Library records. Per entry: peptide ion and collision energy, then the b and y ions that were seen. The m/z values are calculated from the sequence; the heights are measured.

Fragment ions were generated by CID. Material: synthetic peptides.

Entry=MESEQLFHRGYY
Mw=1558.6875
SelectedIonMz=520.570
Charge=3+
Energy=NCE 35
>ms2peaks
182.081 : 10 (y1)
261.090 : 80 (b2)
348.122 : 10 (b3)
421.701 : 40 (y6++)
477.165 : 10 (b4)
478.243 : 10 (y7++)
542.272 : 20 (y8++)
606.793 : 20 (y9++)
650.309 : 1000 (y10++)
689.814 : 10 (b11++)
695.326 : 20 (y5)
714.831 : 250 (y11++)
842.394 : 10 (y6)

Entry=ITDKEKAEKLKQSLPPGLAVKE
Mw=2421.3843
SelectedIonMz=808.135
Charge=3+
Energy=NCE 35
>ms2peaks
276.155 : 60 (y2)
330.166 : 10 (b3)
375.224 : 30 (y3)
405.740 : 40 (y8++)
446.261 : 20 (y4)
458.261 : 50 (b4)
522.290 : 20 (b9++)
569.827 : 60 (y11++)
578.832 : 70 (b10++)
587.304 : 70 (b5)
616.366 : 30 (y6)
633.874 : 90 (y12++)
642.880 : 200 (b11++)
690.417 : 30 (y13++)
706.909 : 140 (b12++)
713.419 : 100 (y7)
715.398 : 80 (b6)
750.425 : 170 (b13++)
754.464 : 90 (y14++)
786.436 : 110 (b7)
810.472 : 30 (y8)
818.985 : 20 (y15++)
854.504 : 60 (y16++)
855.493 : 90 (b15++)
915.478 : 130 (b8)
918.551 : 70 (y17++)
923.556 : 50 (y9)
932.531 : 30 (b17++)
983.073 : 50 (y18++)
989.073 : 140 (b18++)
1010.588 : 140 (y10)
1024.591 : 350 (b19++)
1043.573 : 50 (b9)
1047.120 : 50 (y19++)
1074.125 : 1000 (b20++)
1104.634 : 100 (y20++)
1138.647 : 210 (y11)
1156.657 : 80 (b10)
1266.742 : 20 (y12)
1284.752 : 20 (b11)
1612.927 : 20 (b14)

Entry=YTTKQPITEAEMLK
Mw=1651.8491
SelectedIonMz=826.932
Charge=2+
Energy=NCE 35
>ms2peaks
391.237 : 30 (y3)
494.261 : 70 (b4)
520.280 : 20 (y4)
567.295 : 10 (b10++)
591.317 : 70 (y5)
622.320 : 410 (b5)
631.817 : 40 (b11++)
644.352 : 70 (y11++)
694.876 : 70 (y12++)
697.337 : 30 (b12++)
719.372 : 10 (b6)
720.360 : 50 (y6)
745.400 : 40 (y13++)
753.879 : 10 (b13++)
821.407 : 20 (y7)
933.504 : 20 (b8)
934.491 : 30 (y8)
1031.544 : 1000 (y9)
1062.547 : 40 (b9)
1133.584 : 20 (b10)
1159.603 : 300 (y10)
1262.626 : 40 (b11)
1287.698 : 20 (y11)
1388.745 : 10 (y12)
1393.667 : 30 (b12)
1506.751 : 30 (b13)

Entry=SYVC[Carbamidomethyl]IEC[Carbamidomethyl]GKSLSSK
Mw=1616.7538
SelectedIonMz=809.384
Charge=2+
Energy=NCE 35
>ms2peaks
234.145 : 26 (y2)
251.103 : 132 (b2)
321.177 : 132 (y3)
350.171 : 158 (b3)
434.261 : 92 (y4)
498.245 : 39 (y9++)
510.202 : 158 (b4)
521.293 : 382 (y5)
549.241 : 39 (b9++)
592.757 : 39 (b10++)
623.286 : 118 (b5)
634.802 : 631 (y11++)
649.388 : 66 (y6)
684.336 : 710 (y12++)
692.815 : 26 (b12++)
706.409 : 382 (y7)
736.331 : 79 (b13++)
752.328 : 145 (b6)
765.868 : 460 (y13++)
866.440 : 526 (y8)
912.359 : 66 (b7)
969.380 : 53 (b8)
995.483 : 1000 (y9)
1097.475 : 79 (b9)
1108.567 : 513 (y10)
1184.507 : 66 (b10)
1268.597 : 447 (y11)
1297.592 : 118 (b11)
1367.666 : 132 (y12)
1384.624 : 132 (b12)
1471.656 : 92 (b13)

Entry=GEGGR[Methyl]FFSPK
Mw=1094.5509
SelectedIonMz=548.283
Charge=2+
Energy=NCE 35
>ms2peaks
187.071 : 20 (b2)
244.166 : 390 (y2)
301.114 : 10 (b4)
313.171 : 30 (y5++)
331.198 : 120 (y3)
426.740 : 40 (y7++)
455.251 : 1000 (y8++)
471.231 : 30 (b5)
475.230 : 100 (b9++)
478.266 : 20 (y4)
519.772 : 110 (y9++)
618.299 : 40 (b6)
625.334 : 50 (y5)
765.368 : 290 (b7)
852.473 : 930 (y7)
909.494 : 80 (y8)
949.453 : 30 (b9)

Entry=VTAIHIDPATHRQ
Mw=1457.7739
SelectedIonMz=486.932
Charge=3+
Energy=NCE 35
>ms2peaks
201.123 : 30 (b2)
271.146 : 30 (y4++)
272.160 : 10 (b3)
303.178 : 20 (y2)
355.191 : 1000 (y6++)
375.711 : 20 (b7++)
385.245 : 10 (b4)
412.704 : 20 (y7++)
424.237 : 20 (b8++)
440.236 : 50 (y3)
459.756 : 20 (b9++)
469.246 : 100 (y8++)
522.303 : 20 (b5)
537.776 : 130 (y9++)
541.284 : 110 (y4)
594.318 : 90 (y10++)
612.321 : 30 (y5)
629.836 : 430 (y11++)
635.388 : 20 (b6)
656.860 : 50 (b12++)
680.360 : 260 (y12++)
709.374 : 60 (y6)
750.414 : 380 (b7)
824.401 : 20 (y7)

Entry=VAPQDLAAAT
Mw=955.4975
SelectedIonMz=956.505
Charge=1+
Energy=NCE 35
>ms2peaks
511.251 : 20 (b5)
624.335 : 70 (b6)
695.372 : 160 (b7)
766.409 : 400 (b8)
786.399 : 400 (y8)
837.446 : 1000 (b9)

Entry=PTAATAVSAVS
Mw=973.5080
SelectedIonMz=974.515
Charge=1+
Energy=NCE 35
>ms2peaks
341.182 : 20 (b4)
442.230 : 30 (b5)
513.267 : 80 (b6)
612.335 : 230 (b7)
634.341 : 20 (y7)
699.367 : 100 (b8)
770.404 : 400 (b9)
869.473 : 1000 (b10)

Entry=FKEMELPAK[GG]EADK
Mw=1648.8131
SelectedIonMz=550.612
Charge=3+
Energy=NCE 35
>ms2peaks
262.140 : 20 (y2)
276.171 : 40 (b2)
333.177 : 30 (y3)
352.682 : 30 (y5++)
388.201 : 10 (y6++)
389.694 : 50 (b6++)
405.213 : 20 (b3)
436.727 : 1000 (y7++)
438.220 : 80 (b7++)
462.219 : 50 (y4)
473.739 : 40 (b8++)
493.269 : 110 (y8++)
536.254 : 10 (b4)
594.808 : 30 (b9++)
623.311 : 30 (y10++)
659.329 : 30 (b10++)
665.296 : 110 (b5)
687.832 : 60 (y11++)
694.848 : 30 (b11++)
704.357 : 80 (y5)
751.880 : 20 (y12++)
752.361 : 90 (b12++)
775.394 : 140 (y6)
778.380 : 310 (b6)
872.447 : 220 (y7)
946.470 : 10 (b8)

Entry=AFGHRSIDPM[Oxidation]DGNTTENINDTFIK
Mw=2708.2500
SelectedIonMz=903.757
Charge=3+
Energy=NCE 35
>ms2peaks
369.195 : 20 (y6++)
385.209 : 20 (b7++)
407.265 : 40 (y3)
413.193 : 20 (b4)
425.737 : 10 (y7++)
442.722 : 50 (b8++)
482.759 : 10 (y8++)
491.249 : 20 (b9++)
508.313 : 100 (y4)
547.280 : 20 (y9++)
564.766 : 30 (b10++)
569.294 : 60 (b5)
597.804 : 20 (y10++)
622.280 : 360 (b11++)
623.340 : 110 (y5)
648.328 : 30 (y11++)
650.791 : 60 (b12++)
656.326 : 40 (b6)
705.349 : 30 (y12++)
707.812 : 110 (b13++)
733.860 : 20 (y13++)
737.383 : 240 (y6)
758.336 : 100 (b14++)
769.410 : 170 (b7)
791.373 : 100 (y14++)
808.860 : 100 (b15++)
850.467 : 220 (y7)
864.891 : 110 (y15++)
873.381 : 290 (b16++)
884.437 : 1000 (b8)
913.417 : 120 (y16++)
930.402 : 100 (b17++)
964.510 : 220 (y8)
970.931 : 40 (y17++)
981.490 : 20 (b9)
986.945 : 170 (b18++)
1027.473 : 20 (y18++)
1043.966 : 20 (b19++)
1070.989 : 30 (y19++)
1093.552 : 210 (y9)
1101.479 : 130 (b20++)
1128.526 : 40 (b10)
1149.039 : 40 (y20++)
1152.003 : 40 (b21++)
1194.600 : 210 (y10)
1217.569 : 60 (y21++)
1225.537 : 90 (b22++)
1243.552 : 90 (b11)
1282.080 : 60 (b23++)
1295.648 : 110 (y11)
1300.574 : 10 (b12)
1319.614 : 20 (y23++)
1409.691 : 30 (y12)
1414.617 : 20 (b13)
1466.712 : 150 (y13)
1515.665 : 10 (b14)
1581.739 : 40 (y14)